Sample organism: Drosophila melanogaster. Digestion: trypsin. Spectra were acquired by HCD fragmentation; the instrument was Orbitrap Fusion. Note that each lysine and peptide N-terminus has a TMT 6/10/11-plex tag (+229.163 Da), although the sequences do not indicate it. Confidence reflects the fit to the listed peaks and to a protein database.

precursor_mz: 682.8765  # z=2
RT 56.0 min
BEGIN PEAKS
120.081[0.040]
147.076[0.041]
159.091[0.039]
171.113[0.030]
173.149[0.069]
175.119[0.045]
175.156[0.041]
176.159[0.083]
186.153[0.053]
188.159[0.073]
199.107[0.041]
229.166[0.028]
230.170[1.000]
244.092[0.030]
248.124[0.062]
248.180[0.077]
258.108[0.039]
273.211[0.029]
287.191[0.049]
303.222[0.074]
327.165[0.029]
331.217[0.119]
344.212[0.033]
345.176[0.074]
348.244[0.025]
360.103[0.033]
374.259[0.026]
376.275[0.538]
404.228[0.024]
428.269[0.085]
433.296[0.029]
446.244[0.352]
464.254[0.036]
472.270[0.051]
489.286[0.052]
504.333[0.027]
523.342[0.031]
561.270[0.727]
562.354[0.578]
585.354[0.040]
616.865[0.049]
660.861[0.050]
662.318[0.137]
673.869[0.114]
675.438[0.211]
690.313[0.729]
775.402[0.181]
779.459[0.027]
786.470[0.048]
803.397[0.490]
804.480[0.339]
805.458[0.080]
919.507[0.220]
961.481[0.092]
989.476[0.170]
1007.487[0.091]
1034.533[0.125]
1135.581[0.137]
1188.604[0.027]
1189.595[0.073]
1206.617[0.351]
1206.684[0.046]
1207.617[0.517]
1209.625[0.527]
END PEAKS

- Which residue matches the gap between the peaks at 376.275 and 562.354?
  Gap 186.079: tryptophan (W), residue mass 186.079.

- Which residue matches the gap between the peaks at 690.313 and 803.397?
  The spacing of 113.084 matches leucine or isoleucine (L/I), whose residue mass is 113.084.

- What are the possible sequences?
  1. TDDEIWK [99%]

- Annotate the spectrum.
  - 159.091: immonium W
- 230.170: whole tag
- 303.222: a1
- 331.217: b1
- 360.103: int DDE
- 376.275: y1
- 446.244: b2
- 561.270: b3
- 562.354: y2
- 662.318: a4
- 673.869: parent-H2O++
- 675.438: y3
- 690.313: b4
- 775.402: a5
- 786.470: y4-H2O
- 803.397: b5
- 804.480: y4
- 919.507: y5
- 961.481: a6
- 989.476: b6
- 1034.533: y6

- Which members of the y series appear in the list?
  y1, y2, y3, y4, y5 and y6.

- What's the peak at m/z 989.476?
  At m/z 989.476: b6, corresponding to the first 6 residues (TDDEIW), charge 1+.